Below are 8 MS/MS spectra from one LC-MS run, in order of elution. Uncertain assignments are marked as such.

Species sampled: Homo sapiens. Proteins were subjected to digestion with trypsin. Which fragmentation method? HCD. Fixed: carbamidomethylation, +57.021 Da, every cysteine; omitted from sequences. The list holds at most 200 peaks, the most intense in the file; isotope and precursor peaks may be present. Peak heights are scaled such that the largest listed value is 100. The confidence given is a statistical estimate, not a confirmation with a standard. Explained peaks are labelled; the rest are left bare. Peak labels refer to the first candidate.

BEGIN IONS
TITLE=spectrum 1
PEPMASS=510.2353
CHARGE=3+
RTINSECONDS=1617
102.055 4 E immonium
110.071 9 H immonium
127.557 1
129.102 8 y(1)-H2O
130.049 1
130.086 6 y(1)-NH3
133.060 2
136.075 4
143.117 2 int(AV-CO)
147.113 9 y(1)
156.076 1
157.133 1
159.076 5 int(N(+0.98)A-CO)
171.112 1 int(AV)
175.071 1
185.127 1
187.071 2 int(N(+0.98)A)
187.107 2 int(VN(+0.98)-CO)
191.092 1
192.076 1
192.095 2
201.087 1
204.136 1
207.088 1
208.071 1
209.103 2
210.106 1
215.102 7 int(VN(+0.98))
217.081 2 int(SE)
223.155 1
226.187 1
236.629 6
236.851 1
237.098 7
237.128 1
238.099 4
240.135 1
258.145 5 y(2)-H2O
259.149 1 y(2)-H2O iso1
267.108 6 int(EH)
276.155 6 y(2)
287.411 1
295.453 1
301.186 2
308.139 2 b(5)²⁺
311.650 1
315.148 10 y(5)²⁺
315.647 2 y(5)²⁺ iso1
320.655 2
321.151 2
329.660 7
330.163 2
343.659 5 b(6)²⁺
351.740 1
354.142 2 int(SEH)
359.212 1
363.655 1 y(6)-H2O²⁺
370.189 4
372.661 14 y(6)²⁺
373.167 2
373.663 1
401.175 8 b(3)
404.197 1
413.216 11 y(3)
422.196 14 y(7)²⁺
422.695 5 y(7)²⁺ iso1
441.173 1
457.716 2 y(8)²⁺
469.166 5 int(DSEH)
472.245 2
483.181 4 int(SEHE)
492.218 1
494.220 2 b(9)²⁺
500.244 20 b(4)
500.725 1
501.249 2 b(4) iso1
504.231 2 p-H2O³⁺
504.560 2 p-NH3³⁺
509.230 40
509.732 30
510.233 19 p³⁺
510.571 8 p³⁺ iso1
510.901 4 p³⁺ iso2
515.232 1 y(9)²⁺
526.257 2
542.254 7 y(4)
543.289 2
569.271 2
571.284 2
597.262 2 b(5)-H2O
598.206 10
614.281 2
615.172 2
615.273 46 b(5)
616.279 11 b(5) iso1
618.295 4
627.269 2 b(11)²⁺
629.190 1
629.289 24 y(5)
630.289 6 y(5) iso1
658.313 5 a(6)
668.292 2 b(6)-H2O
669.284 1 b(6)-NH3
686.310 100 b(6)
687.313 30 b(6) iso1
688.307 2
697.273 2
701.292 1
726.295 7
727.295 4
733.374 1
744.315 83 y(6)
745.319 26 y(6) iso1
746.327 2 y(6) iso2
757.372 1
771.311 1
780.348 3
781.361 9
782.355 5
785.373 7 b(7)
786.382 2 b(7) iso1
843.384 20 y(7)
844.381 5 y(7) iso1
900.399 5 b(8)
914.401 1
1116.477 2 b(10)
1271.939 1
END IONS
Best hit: DREVN(+0.98)AVDSEHEK
Confidence in the match: almost certain, 99%

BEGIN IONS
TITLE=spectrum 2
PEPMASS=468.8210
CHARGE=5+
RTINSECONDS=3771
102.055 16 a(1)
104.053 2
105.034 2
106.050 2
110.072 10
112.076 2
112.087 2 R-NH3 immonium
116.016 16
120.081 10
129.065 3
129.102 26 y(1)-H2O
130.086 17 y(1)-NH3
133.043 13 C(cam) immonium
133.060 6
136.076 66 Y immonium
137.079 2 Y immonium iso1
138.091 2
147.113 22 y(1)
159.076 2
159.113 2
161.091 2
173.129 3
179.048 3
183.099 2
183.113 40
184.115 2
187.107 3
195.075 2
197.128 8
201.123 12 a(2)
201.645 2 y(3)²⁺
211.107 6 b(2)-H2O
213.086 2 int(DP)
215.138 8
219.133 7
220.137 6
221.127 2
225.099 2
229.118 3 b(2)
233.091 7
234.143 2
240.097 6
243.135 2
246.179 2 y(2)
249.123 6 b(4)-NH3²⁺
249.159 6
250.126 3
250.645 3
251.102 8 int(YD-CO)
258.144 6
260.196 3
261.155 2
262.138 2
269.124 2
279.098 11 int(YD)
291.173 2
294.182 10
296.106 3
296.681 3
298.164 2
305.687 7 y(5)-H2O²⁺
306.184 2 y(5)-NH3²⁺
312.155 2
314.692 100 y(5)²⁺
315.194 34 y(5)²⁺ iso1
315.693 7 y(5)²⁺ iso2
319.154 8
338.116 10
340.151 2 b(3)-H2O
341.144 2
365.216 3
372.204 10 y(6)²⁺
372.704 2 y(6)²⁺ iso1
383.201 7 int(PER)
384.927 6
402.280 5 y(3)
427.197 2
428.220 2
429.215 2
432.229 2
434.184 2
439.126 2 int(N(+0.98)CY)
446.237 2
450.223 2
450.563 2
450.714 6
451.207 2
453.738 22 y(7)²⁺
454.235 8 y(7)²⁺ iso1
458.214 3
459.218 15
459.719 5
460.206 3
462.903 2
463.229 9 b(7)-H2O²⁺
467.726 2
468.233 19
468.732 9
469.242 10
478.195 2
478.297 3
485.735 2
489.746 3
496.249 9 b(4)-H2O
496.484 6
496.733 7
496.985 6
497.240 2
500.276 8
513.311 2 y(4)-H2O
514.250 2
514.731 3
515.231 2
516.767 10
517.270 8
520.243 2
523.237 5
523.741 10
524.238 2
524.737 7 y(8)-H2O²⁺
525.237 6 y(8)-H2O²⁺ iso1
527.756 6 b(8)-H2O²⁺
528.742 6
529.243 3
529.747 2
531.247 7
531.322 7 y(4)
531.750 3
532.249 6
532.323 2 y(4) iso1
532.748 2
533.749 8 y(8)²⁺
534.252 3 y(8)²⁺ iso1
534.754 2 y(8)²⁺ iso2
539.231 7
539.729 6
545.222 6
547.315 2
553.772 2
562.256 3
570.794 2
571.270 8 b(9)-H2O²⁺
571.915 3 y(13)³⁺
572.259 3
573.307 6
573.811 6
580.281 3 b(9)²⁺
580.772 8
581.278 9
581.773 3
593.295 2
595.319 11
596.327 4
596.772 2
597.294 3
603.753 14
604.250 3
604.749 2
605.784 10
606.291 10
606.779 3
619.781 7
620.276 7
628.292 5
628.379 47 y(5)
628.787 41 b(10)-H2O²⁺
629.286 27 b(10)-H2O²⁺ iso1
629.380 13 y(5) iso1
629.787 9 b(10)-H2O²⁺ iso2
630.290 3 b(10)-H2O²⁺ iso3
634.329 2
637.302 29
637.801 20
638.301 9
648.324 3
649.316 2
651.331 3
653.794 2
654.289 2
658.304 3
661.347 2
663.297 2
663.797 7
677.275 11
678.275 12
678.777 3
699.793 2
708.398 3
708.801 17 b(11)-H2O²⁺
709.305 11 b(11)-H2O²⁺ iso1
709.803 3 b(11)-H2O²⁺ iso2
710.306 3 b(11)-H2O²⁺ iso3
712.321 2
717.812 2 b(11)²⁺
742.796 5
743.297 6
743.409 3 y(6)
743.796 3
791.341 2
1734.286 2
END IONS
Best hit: EVERICRESN(+0.98)CYDPERVK
Confidence in the match: more likely than not, 80%
Other possibilities: EVERICRESNCYDPERVK via the M+1 peak (less likely, 15%)

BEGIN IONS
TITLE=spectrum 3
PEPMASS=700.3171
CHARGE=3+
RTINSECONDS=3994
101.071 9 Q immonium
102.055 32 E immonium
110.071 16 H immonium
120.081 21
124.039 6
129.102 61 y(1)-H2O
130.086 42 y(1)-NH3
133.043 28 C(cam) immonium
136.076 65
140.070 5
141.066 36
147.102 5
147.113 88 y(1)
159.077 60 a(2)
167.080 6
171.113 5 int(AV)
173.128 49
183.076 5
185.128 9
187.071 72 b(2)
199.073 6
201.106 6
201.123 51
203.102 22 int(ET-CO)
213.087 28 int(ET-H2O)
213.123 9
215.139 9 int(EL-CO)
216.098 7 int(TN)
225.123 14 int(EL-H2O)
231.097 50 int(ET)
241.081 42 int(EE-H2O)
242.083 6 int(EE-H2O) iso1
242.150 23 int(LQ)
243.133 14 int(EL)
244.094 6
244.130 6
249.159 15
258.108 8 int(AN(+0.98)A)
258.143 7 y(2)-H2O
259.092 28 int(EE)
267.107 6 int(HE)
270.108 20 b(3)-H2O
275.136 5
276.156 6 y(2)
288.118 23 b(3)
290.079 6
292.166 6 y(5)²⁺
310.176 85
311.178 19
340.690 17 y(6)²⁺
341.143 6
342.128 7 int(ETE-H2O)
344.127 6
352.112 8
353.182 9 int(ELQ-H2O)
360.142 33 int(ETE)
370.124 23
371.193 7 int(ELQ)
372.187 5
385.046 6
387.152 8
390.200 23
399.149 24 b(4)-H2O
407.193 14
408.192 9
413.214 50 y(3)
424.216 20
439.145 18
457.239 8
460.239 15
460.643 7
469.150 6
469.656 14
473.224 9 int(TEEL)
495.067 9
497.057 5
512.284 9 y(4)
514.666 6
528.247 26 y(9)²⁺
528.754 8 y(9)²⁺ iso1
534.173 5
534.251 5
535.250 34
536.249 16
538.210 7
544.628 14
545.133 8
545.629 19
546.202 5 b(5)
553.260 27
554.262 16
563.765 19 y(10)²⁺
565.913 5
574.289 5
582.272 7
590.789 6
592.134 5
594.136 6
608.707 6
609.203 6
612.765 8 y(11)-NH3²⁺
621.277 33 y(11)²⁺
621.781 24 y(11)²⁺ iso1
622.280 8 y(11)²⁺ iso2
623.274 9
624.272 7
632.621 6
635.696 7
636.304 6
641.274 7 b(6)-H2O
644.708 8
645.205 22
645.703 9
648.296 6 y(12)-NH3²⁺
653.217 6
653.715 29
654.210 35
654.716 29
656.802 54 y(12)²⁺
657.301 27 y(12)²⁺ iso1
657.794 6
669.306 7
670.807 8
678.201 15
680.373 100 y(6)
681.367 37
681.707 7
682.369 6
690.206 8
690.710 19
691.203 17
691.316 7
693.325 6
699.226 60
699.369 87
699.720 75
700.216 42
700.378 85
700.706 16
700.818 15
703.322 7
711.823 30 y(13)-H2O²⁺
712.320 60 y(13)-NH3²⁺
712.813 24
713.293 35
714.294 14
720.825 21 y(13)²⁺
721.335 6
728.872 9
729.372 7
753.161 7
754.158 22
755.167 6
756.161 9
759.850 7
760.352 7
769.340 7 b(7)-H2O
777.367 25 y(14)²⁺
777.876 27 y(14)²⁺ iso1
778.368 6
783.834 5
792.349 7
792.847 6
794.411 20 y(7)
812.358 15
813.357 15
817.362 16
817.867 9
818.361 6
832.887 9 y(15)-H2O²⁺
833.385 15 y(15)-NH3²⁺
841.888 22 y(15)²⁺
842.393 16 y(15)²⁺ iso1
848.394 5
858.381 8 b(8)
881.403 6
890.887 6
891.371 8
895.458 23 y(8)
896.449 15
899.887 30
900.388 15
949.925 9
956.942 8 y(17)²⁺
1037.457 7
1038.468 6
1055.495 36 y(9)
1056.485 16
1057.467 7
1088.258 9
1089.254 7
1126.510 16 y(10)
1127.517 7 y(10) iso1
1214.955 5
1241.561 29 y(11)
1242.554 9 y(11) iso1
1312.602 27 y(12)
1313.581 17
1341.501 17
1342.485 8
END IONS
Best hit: GETEELQAN(+0.98)ACTNPAVHEK
Confidence in the match: almost certain, 99%

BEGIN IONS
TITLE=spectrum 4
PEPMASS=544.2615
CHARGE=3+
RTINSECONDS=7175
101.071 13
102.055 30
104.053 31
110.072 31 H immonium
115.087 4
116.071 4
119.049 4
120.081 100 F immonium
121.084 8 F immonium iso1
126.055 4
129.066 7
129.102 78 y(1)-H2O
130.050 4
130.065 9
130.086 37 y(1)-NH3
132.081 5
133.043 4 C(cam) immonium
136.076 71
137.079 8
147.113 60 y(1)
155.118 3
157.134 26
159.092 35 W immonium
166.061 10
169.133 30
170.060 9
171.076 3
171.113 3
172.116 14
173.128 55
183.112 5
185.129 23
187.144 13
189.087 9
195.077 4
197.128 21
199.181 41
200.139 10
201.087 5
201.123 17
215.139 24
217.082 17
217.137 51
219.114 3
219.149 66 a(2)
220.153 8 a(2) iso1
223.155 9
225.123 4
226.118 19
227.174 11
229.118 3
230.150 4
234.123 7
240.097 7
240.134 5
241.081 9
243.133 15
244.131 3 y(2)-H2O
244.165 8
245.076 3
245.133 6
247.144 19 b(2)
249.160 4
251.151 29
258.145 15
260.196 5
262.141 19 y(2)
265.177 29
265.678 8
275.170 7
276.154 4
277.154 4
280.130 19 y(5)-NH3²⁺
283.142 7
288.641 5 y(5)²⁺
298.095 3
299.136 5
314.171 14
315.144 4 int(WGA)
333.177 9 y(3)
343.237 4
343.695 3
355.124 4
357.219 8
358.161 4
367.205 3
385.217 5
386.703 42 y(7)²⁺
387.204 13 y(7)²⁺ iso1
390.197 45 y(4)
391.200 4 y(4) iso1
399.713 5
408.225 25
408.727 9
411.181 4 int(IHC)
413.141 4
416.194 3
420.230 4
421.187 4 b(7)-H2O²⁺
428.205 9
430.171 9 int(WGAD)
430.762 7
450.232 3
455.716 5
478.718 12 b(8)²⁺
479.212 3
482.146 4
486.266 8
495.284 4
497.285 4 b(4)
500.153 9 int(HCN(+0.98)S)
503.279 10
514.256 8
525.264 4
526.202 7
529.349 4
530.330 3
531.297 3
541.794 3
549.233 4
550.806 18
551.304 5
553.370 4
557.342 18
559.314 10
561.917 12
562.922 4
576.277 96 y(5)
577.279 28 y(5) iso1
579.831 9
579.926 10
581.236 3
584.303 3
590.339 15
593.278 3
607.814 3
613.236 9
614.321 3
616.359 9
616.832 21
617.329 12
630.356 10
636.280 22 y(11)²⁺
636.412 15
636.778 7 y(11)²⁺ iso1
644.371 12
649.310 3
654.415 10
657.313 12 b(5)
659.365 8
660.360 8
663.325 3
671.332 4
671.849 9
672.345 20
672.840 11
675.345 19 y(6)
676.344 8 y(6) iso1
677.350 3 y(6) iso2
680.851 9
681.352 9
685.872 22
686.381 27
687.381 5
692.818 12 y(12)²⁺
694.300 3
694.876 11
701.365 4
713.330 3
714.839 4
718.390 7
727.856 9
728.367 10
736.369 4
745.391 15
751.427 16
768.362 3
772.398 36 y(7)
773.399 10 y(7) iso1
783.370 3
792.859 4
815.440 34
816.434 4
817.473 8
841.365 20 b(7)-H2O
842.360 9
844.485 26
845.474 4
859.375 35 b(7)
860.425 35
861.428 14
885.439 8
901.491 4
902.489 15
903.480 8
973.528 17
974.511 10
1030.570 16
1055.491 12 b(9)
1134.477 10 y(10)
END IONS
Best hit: FVIHCN(+0.98)SPVWGADK
Confidence in the match: almost certain, 99%

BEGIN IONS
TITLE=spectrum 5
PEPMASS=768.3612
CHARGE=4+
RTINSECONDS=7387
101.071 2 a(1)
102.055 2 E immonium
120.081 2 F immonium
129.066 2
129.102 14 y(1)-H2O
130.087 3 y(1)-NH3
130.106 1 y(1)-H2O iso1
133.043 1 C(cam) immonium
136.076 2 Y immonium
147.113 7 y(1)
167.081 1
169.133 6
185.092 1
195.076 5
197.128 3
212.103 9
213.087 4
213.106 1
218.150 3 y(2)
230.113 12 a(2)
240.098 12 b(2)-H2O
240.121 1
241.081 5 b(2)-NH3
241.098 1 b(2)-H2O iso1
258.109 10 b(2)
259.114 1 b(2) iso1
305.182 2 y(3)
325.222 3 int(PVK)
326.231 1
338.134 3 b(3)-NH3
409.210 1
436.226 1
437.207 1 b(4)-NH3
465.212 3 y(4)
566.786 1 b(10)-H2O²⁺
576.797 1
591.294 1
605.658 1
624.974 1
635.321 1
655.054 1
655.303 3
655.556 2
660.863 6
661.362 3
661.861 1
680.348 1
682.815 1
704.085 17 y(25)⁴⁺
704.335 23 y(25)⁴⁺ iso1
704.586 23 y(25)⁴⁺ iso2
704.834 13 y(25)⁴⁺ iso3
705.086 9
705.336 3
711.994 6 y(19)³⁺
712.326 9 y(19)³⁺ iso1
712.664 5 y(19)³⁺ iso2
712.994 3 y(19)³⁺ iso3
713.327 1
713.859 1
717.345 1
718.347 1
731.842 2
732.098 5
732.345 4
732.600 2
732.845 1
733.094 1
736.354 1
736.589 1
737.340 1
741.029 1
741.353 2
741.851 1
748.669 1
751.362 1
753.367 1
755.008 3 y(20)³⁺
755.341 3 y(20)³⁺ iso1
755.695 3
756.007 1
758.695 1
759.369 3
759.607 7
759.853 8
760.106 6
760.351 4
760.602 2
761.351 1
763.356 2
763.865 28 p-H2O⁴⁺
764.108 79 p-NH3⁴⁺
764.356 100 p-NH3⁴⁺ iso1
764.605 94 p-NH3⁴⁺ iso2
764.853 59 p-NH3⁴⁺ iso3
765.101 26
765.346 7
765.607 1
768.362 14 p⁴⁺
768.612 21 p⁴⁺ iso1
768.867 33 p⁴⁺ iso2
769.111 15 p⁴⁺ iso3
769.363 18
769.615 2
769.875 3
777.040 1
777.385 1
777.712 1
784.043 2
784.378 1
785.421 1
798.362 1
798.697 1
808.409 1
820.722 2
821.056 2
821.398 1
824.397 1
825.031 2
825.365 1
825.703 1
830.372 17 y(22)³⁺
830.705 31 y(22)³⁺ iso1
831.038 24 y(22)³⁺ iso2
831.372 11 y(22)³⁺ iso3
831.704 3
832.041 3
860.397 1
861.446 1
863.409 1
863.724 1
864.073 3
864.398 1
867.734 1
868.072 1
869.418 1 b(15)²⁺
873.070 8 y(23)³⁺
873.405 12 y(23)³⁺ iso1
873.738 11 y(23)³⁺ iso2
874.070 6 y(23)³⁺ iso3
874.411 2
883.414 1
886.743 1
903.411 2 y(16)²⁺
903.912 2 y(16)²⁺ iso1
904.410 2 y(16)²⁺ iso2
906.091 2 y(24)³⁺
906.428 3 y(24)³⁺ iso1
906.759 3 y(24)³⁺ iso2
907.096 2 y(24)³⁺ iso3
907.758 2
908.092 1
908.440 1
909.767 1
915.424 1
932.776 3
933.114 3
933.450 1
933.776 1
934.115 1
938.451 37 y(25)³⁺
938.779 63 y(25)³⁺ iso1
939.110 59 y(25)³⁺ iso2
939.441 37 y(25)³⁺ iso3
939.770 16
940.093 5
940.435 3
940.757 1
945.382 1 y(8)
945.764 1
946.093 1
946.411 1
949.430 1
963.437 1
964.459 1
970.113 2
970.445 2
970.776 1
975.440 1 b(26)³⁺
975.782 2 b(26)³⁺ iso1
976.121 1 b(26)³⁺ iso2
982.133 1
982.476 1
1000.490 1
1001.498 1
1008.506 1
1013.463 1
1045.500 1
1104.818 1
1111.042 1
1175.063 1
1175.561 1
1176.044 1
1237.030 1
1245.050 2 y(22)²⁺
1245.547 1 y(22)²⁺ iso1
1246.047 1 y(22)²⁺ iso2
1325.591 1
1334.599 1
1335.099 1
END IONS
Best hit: QEPVKPEEGRDMANRIGAFGYMECSAK
Confidence in the match: highly likely, 90%

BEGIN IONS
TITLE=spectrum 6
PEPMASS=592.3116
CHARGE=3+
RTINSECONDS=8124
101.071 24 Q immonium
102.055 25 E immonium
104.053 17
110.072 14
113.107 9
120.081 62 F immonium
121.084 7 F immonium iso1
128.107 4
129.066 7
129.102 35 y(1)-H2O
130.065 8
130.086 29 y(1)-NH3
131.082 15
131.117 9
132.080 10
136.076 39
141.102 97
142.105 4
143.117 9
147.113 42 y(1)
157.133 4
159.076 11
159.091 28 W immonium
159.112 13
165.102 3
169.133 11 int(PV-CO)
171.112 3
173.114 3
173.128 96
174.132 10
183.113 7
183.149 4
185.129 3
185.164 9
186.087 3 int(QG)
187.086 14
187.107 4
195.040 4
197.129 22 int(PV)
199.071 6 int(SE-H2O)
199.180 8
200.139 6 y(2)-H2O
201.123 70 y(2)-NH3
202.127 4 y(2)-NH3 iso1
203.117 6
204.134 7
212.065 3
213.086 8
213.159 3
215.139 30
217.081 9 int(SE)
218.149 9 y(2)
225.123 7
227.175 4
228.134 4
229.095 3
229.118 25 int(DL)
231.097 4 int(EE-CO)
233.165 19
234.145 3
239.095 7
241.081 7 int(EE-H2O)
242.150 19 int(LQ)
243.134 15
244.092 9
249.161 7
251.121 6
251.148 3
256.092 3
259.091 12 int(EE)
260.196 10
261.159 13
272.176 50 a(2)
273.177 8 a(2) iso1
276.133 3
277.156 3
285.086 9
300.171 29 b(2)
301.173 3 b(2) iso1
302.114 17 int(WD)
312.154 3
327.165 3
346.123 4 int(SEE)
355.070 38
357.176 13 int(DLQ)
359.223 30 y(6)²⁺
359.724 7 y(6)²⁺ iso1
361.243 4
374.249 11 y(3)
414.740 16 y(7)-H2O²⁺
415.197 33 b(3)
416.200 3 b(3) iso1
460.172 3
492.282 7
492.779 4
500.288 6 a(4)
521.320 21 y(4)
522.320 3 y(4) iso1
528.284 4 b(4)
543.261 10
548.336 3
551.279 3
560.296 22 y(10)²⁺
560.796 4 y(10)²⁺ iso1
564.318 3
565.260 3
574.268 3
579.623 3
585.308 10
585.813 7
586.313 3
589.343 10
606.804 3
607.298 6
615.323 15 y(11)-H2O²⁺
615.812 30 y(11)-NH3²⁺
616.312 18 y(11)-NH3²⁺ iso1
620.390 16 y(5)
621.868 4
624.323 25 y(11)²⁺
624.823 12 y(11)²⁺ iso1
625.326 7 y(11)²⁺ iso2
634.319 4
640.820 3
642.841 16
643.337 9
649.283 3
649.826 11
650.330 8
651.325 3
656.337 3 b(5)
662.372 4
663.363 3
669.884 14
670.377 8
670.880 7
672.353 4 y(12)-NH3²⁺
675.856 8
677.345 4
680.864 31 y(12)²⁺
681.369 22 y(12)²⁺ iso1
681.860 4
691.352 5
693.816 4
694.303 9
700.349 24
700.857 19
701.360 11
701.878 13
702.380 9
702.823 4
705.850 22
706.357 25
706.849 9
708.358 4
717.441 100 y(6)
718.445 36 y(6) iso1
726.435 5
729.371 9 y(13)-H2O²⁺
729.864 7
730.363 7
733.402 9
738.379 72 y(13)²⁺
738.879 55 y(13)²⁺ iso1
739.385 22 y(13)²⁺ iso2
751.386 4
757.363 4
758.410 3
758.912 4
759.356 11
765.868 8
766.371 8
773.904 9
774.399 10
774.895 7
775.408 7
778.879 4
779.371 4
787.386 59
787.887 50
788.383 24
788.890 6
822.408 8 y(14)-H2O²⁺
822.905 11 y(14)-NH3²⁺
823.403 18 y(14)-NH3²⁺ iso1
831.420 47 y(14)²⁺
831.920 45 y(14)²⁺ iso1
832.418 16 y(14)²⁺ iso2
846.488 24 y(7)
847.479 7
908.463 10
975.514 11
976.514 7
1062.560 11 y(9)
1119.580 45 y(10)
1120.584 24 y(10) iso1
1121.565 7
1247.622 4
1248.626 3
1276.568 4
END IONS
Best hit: IWDLQGSEEPVFRAK
Confidence in the match: almost certain, 99%

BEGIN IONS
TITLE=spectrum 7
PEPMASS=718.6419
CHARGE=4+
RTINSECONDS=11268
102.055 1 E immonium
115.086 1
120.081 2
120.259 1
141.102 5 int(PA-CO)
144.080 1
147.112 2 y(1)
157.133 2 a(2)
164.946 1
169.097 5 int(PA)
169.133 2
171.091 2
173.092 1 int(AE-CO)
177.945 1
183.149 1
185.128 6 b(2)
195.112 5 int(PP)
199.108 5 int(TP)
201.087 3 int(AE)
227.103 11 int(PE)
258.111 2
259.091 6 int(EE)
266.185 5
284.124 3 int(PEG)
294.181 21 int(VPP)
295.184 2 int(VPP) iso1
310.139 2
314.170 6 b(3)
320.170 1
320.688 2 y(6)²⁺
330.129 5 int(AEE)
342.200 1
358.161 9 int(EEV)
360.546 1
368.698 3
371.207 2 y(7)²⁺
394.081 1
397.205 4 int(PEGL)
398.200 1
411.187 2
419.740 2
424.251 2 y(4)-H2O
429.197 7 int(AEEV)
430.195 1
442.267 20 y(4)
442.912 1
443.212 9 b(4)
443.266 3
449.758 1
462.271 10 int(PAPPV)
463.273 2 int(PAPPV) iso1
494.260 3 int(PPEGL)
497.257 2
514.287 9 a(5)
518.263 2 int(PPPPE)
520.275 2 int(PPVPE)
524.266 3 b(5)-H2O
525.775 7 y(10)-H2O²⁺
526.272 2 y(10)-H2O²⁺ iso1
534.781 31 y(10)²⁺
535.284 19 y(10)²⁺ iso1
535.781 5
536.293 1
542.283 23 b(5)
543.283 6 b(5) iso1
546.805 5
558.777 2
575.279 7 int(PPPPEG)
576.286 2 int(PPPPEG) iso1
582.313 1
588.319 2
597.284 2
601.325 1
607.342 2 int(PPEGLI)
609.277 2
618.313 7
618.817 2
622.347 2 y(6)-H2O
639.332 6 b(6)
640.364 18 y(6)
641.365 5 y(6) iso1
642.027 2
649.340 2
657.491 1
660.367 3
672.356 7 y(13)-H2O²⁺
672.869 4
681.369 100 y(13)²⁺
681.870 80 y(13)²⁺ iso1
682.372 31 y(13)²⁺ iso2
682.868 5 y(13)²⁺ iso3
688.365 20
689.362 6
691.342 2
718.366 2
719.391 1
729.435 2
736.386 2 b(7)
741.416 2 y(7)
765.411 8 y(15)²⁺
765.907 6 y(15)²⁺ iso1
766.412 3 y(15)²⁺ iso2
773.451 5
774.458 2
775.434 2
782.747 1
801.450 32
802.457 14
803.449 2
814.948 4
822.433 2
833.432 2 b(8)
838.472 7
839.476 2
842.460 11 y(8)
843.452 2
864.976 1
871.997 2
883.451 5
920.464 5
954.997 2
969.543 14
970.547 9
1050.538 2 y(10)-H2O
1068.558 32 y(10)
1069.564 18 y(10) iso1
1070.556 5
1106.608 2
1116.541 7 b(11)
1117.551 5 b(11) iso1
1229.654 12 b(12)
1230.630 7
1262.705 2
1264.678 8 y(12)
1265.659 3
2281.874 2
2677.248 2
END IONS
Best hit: LAEEVPPPPEGLIPAPPVPETTPTPPTK
Confidence in the match: almost certain, 99%

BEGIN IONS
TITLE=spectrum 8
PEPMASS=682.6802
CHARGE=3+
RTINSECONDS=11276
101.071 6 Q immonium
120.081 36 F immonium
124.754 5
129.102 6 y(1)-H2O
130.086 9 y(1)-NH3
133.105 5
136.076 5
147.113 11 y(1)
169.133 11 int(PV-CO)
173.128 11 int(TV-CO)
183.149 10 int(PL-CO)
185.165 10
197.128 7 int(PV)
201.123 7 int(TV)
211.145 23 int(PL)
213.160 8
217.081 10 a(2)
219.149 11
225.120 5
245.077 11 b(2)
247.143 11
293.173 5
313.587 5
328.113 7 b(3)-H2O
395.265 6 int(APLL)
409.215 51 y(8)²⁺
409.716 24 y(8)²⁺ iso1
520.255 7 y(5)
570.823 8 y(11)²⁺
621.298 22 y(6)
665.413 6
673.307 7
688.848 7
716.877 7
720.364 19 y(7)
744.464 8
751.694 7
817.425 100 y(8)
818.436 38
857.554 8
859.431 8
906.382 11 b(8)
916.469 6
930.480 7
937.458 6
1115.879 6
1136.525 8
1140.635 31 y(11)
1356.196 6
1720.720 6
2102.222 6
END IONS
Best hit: DETVDFQAPLLPVTCGGVK
Confidence in the match: highly likely, 90%